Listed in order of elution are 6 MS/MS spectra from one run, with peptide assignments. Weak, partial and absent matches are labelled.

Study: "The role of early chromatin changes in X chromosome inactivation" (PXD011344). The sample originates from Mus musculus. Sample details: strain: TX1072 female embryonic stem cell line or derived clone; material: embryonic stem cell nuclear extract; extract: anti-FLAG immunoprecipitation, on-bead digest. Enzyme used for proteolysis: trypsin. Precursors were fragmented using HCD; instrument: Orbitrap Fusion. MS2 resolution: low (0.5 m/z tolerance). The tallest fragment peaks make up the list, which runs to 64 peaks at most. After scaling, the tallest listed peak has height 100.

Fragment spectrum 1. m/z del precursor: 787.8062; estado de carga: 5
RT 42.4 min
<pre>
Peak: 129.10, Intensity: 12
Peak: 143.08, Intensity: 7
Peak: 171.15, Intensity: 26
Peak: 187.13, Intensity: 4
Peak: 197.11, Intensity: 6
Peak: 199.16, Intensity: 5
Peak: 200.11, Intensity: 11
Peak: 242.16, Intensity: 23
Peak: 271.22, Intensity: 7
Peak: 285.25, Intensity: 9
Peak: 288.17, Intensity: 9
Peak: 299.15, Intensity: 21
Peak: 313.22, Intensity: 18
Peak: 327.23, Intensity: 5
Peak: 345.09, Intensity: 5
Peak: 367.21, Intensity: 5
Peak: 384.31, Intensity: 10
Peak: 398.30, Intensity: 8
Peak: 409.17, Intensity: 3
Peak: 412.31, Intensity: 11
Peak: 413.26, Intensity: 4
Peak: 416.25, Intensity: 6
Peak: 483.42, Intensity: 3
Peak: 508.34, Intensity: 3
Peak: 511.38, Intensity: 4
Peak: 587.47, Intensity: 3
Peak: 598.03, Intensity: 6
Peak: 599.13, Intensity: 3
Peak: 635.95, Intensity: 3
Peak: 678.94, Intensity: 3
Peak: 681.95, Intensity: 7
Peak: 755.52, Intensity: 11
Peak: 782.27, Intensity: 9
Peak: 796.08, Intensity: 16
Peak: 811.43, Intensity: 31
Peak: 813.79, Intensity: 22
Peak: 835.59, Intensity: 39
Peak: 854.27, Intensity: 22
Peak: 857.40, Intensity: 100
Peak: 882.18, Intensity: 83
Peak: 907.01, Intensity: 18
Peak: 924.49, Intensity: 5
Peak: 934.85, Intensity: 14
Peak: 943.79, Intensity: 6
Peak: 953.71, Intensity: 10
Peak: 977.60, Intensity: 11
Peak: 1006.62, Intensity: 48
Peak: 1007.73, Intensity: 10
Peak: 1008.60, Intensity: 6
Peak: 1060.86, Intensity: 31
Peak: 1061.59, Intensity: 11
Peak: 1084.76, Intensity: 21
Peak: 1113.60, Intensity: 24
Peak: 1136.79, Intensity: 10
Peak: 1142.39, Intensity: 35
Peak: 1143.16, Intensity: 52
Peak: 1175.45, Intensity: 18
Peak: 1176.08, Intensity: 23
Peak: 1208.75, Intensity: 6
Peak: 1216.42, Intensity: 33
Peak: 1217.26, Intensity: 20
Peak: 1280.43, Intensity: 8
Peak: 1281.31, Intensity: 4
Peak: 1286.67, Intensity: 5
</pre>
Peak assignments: 416.25 is y3 +IRK, 598.03 is y9^2+, 953.71 is y15^2+, 1216.42 is y20^2+, 811.43 is y20^3+, 1280.43 is y21^2+ +K, 934.85 is y23^3+ +EI, 1060.86 is y26^3+ +YSQ, 1113.60 is y28^3+ +SA, 1142.39 is y29^3+ +S, 1175.45 is y30^3+ +V, 171.15 is b2 +IG, 242.16 is b3 +A, 313.22 is b4 +A, 412.31 is b5 +V, 511.38 is b6 +V, 1208.75 is b23^2+, 129.10 is y1-18, 398.30 is y3-18, 143.08 is a2, 384.31 is a5, 483.42 is a6, 285.25 is y2-18 or a4, 413.26 is b5 isotope
First choice: IGAAVVSSAYSQEIKPGSFHQEELPDRHLNEEIRK, 0.90
Formula: C172H272N50O56 | Error: -0.7 ppm | Source protein: Centrosome-associated protein ALMS1 (Alms1, Q8K4E0)

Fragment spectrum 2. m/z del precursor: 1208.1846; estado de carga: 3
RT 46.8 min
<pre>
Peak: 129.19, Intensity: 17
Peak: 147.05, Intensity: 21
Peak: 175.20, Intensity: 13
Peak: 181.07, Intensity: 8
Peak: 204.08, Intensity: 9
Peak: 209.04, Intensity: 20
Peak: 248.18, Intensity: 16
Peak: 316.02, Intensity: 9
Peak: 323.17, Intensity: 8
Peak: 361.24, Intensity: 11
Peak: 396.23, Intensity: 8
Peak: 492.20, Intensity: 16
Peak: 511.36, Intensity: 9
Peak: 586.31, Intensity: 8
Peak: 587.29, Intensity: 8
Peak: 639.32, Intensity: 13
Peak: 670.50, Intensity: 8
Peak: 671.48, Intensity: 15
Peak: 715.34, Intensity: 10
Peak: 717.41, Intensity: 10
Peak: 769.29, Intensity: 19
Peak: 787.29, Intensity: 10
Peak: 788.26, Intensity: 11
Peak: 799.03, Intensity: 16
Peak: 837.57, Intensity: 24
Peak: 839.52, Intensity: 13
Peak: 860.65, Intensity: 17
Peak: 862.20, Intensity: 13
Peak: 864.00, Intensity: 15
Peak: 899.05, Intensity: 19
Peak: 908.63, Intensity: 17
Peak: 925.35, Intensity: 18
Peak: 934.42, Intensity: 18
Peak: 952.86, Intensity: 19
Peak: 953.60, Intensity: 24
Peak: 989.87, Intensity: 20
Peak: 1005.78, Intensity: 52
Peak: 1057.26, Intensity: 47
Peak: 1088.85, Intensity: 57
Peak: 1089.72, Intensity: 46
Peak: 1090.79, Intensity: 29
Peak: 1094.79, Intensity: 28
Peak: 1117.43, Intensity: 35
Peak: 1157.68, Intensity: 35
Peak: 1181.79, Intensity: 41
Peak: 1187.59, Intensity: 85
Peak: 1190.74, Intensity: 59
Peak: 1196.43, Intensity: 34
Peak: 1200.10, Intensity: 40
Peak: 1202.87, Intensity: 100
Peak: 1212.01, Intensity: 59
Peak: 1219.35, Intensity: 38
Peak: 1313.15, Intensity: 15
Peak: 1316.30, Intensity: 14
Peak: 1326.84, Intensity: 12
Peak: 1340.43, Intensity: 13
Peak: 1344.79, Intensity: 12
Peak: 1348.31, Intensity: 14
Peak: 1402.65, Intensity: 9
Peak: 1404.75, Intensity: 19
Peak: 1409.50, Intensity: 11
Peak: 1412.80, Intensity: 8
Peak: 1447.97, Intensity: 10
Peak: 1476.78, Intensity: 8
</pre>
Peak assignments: 147.05 is y1 +K, 248.18 is y2 +T, 361.24 is y3 +I, 492.20 is y4 +M, 639.32 is y5 +F, 952.86 is y17^2+, 1088.85 is y20^2+ +PSS, 1057.26 is y29^3+, 209.04 is b2 +HA, 323.17 is b3 +N, 715.34 is b6 +MNM(ox), 908.63 is b17^2+, 1200.10 is b22^2+, 934.42 is b26^3+, 129.19 is y1-18
First choice: HANMNM(ox)NEDGESTPSSPSEEHTATDNIAFMITK, 0.50; else HANM(ox)NMNEDGESTPSSPSEEHTATDNIAFMITK, 0.35; else another sequence or form, 0.15
The doubt is over which residue is modified.

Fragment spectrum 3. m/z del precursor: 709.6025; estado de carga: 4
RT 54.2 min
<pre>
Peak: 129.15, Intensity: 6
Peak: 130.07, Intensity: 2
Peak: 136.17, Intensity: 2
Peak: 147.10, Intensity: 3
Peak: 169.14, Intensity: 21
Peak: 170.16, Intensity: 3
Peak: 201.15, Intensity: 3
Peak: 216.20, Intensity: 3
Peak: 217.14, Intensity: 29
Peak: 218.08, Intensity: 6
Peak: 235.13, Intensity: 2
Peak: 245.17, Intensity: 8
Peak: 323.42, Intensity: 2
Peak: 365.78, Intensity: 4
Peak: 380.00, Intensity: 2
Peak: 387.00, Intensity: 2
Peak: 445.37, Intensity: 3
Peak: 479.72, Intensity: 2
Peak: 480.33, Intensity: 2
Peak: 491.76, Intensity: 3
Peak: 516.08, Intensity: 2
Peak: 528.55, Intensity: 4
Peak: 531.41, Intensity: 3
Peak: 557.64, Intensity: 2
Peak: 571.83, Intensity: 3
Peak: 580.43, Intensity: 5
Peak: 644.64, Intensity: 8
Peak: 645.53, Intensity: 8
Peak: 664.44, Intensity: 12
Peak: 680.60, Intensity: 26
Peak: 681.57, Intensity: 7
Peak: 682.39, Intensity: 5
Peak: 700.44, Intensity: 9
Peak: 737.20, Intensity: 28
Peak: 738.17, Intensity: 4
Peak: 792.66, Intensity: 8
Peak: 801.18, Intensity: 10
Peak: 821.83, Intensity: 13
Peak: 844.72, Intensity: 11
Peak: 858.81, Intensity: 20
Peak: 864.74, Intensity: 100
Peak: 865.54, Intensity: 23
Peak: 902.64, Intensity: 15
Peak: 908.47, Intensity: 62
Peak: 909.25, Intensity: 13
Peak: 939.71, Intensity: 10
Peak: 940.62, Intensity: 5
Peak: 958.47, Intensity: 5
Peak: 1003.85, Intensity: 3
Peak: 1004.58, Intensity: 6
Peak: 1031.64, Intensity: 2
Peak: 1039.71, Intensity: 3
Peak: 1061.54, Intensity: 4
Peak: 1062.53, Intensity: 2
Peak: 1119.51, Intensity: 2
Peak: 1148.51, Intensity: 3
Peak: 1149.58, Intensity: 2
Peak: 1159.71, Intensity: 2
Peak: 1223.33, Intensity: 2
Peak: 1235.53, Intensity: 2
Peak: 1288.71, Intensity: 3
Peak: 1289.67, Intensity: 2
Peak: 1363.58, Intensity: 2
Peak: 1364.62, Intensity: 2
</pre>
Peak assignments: 147.10 is y1 +K, 445.37 is y4 +NLA, 644.64 is y6 +AK, 516.08 is y9^2+ +EEK, 1159.71 is y10 +E, 580.43 is y10^2+, 1288.71 is y11 +E, 680.60 is y12^2+ +A, 737.20 is y13^2+ +L, 801.18 is y14^2+ +Q, 844.72 is y15^2+ +S, 939.71 is y17^2+ +CS, 1039.71 is y19^2+ +AE, 821.83 is y22^3+ +DRI, 864.74 is y23^3+ +E, 908.47 is y24^3+ +M, 245.17 is b2 +LM, 645.53 is b5 +EDR, 958.47 is b8 +IAE, 1061.54 is b9 +C, 531.41 is b9^2+, 1148.51 is b10 +S, 1235.53 is b11 +S, 129.15 is y1-18, 201.15 is y2-17, 217.14 is a2, 1062.53 is b9 isotope, 1149.58 is b10 isotope, 1289.67 is y11 isotope
First choice: LMEDRIAECSSQLAEEEEKAKNLAK, 0.99
Formula: C117H199N33O44S2 | Error: +0.7 ppm | Source protein: Myosin-10 (Myh10, Q61879)

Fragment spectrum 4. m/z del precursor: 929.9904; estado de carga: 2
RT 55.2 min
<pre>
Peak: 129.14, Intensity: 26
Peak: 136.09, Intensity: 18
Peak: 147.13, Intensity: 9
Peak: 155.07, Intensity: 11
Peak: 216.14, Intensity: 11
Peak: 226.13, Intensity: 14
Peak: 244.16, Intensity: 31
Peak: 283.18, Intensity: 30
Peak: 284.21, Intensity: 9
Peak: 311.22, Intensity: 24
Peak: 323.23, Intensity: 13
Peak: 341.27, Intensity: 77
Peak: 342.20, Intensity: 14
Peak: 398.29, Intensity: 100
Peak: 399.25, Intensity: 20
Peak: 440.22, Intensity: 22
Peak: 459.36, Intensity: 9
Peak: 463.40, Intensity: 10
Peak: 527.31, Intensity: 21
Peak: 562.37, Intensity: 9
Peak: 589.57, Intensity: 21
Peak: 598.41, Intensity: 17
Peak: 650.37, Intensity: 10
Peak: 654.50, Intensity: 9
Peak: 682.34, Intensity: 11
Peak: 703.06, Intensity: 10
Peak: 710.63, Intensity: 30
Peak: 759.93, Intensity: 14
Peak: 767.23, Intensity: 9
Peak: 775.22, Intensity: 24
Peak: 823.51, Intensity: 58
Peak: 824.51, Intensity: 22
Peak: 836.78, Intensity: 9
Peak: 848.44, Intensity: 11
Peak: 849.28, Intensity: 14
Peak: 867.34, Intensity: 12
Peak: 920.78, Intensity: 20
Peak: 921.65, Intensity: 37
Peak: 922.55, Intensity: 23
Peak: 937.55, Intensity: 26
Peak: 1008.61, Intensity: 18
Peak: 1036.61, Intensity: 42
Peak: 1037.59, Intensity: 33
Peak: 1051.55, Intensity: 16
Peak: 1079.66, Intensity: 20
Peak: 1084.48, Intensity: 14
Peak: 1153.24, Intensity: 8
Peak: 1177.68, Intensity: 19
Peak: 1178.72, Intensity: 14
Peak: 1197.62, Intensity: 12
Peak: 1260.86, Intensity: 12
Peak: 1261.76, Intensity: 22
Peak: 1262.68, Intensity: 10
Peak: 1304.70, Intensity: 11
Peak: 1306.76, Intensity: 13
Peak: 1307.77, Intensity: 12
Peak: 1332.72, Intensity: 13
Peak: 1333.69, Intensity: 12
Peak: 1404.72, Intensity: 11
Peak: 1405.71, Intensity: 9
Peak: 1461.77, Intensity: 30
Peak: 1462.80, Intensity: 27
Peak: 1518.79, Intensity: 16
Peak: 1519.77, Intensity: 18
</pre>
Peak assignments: 147.13 is y1 +K, 244.16 is y2 +P, 341.27 is y3 +P, 398.29 is y4 +G, 527.31 is y5 +E, 598.41 is y6 +A, 823.51 is y8 +PQ, 922.55 is y9 +V, 1177.68 is y11 +VR, 589.57 is y11^2+, 1306.76 is y12 +E, 710.63 is y13^2+ +L, 775.22 is y14^2+ +E, 311.22 is b2 +YF, 440.22 is b3 +E, 682.34 is b5 +LE, 937.55 is b7 +VR, 1036.61 is b8 +V, 1261.76 is b10 +PQ, 1332.72 is b11 +A, 1461.77 is b12 +E, 1518.79 is b13 +G, 759.93 is b13^2+, 129.14 is y1-18, 226.13 is y2-18, 323.23 is y3-18, 283.18 is a2, 1008.61 is a8, 1304.70 is a11, 399.25 is y4 isotope, 824.51 is y8 isotope, 1037.59 is b8 isotope, 1178.72 is y11 isotope, 1262.68 is b10 isotope, 1307.77 is y12 isotope, 1333.69 is b11 isotope, 1462.80 is b12 isotope, 1519.77 is b13 isotope
First choice: YFELEVRVPQAEGPPK, 0.99
Formula: C86H131N21O25 | Error: +2.0 ppm | Source protein: Protein scribble homolog (Scrib, Q80U72)

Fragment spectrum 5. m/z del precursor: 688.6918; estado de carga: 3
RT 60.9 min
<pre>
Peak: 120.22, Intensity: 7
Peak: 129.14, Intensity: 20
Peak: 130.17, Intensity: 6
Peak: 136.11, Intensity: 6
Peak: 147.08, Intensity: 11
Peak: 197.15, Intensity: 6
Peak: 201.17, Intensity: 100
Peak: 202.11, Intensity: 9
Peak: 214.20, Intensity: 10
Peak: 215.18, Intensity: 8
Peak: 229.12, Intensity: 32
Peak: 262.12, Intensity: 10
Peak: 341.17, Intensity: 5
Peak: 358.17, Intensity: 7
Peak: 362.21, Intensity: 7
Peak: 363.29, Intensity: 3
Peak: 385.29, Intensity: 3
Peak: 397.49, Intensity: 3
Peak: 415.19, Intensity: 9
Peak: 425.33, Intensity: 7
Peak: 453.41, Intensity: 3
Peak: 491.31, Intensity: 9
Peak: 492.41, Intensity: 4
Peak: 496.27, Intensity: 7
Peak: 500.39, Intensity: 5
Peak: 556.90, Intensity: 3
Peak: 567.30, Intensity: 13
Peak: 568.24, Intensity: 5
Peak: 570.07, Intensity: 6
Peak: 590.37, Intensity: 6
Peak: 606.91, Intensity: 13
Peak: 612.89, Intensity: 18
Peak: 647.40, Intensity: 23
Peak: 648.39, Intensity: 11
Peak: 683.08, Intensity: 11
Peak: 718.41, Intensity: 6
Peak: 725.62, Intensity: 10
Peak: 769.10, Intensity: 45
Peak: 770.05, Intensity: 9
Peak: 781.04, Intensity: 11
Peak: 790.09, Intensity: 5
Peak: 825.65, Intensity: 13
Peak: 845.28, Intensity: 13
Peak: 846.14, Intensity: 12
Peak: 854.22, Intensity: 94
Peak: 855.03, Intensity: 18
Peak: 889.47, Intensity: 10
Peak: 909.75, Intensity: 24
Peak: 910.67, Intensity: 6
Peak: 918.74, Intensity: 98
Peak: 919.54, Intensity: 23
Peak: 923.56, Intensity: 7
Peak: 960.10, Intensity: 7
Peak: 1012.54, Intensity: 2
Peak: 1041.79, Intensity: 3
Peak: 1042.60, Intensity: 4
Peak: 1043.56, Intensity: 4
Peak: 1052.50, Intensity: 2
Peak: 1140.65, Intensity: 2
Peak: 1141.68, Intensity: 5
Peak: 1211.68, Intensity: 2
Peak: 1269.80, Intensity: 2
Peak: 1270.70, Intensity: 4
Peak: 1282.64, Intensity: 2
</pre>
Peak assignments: 147.08 is y1 +K, 262.12 is y2 +D, 425.33 is y3 +Y, 496.27 is y4 +A, 567.30 is y5 +A, 923.56 is y8 +EKV, 1052.50 is y9 +E, 725.62 is y12^2+ +QRL, 769.10 is y13^2+ +S, 825.65 is y14^2+ +L, 854.22 is y15^2+ +G, 918.74 is y16^2+ +E, 612.89 is y16^3+, 229.12 is b2 +DL, 358.17 is b3 +E, 415.19 is b4 +G, 1012.54 is b9, 1141.68 is b10 +E, 1270.70 is b11 +E, 129.14 is y1-18, 909.75 is y16-18^2+, 201.17 is a2, 845.28 is y15-18^2+ or y15-17^2+, 683.08 is precursor-18^3+, 136.11 is imm Y, 568.24 is y5 isotope
First choice: DLEGLSQRLEEKVAAYDK, 0.99
Formula: C89H146N24O32 | Error: +0.0 ppm | Source protein: Myosin-9 (Myh9, Q8VDD5)

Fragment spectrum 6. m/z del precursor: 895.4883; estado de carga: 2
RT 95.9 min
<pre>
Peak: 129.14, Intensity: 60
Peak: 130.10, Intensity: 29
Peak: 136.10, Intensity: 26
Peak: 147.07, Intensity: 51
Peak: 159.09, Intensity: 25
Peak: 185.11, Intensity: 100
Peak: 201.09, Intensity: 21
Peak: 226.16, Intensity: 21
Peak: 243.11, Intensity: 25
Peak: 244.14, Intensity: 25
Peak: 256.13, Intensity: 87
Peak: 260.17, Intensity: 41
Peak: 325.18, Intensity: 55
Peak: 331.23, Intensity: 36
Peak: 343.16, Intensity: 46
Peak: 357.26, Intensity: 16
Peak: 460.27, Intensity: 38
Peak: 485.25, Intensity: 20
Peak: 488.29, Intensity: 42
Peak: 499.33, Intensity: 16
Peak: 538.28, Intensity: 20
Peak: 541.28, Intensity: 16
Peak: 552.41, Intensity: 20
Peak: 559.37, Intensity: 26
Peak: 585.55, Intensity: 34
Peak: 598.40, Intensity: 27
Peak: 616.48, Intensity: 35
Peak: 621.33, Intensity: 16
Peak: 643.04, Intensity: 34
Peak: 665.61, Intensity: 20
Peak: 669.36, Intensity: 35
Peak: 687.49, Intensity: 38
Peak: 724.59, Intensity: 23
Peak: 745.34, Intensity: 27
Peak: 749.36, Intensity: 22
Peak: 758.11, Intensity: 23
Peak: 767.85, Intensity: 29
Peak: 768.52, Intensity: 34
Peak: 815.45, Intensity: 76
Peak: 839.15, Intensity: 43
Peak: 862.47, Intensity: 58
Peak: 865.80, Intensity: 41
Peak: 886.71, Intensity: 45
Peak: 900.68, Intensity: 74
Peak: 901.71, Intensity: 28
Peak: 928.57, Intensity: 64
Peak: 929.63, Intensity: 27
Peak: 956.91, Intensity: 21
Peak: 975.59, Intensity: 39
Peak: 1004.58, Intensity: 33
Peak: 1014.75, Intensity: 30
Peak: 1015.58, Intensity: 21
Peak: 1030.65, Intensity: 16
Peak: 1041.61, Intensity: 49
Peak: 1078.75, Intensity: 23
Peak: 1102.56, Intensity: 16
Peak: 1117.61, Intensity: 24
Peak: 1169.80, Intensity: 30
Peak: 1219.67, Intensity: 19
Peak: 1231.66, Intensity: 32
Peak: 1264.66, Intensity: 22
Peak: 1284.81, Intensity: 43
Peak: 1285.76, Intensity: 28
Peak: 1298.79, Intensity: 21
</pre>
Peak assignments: 147.07 is y1 +K, 260.17 is y2 +L, 331.23 is y3 +A, 460.27 is y4 +E, 559.37 is y5 +V, 687.49 is y6 +Q, 815.45 is y7 +K, 928.57 is y8 +L, 1041.61 is y9 +L, 1169.80 is y10 +Q, 585.55 is y10^2+, 1284.81 is y11 +D, 643.04 is y11^2+, 724.59 is y12^2+ +Y, 767.85 is y13^2+ +S, 839.15 is y15^2+ +AA, 185.11 is b2 +(ac)-AA, 256.13 is b3 +A, 343.16 is b4 +S, 621.33 is b6 +YD, 749.36 is b7 +Q, 862.47 is b8 +L, 975.59 is b9 +L, 552.41 is b10^2+ +K, 1231.66 is b11 +Q, 616.48 is b11^2+, 129.14 is y1-18, 243.11 is y2-17, 541.28 is y5-18, 325.18 is b4-18, 488.29 is b5-18, 886.71 is precursor-18^2+, 136.10 is imm Y, 929.63 is y8 isotope, 1285.76 is y11 isotope
First choice: (ac)-AAASYDQLLKQVEALK, 0.99
Formula: C80H132N20O26 | Error: -0.1 ppm | Source protein: Adenomatous polyposis coli protein (Apc, Q61315)